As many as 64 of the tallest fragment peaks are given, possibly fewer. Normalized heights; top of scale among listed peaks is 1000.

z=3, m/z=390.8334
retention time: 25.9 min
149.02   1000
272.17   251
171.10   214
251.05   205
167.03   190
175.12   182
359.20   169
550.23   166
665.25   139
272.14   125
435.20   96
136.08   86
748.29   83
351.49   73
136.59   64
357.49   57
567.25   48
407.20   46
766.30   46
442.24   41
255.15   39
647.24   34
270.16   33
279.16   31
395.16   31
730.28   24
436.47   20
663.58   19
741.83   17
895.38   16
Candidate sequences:
  RDYDDM(ox)SPR | 0.99
Theoretical neutral mass: 1169.4771 Da
Precursor mass error: +1.1 ppm
Backbone bonds with an ion: 7 of 8
Source protein: Heterogeneous nuclear ribonucleoprotein K (HNRNPK, P61978)
Location: 278-286
Protein's organism: Homo sapiens
Neutral mass: 1169.478 Da
Residues the ladder does not order: R1-D2
Assigned peaks:
| m/z | ion |
|---|---|
| 272.17 | y2 |
| 171.10 | y3-H2O(2+) |
| 175.12 | y1 |
| 359.20 | y3 |
| 550.23 | b4 |
| 665.25 | b5 |
| 272.14 | b2 |
| 435.20 | b3 |
| 136.08 | imm Y |
| 748.29 | b6-CH4SO |
| 136.59 | y2(2+) |
| 407.20 | a3 |
| 442.24 | y4-CH4SO |
| 255.15 | y2-NH3 |
| 647.24 | b5-H2O |

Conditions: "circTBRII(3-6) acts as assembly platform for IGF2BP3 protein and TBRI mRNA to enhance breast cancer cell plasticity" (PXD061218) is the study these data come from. The biological material was derived from Homo sapiens. Recorded for this sample: strain: MDA-MB-231; material: cell lysate; extract: RNA pull-down with biotinylated antisense probe, on-bead tryptic digest. Protein digestion was performed with trypsin. Spectra were acquired by HCD fragmentation; the instrument was Orbitrap Exploris 480.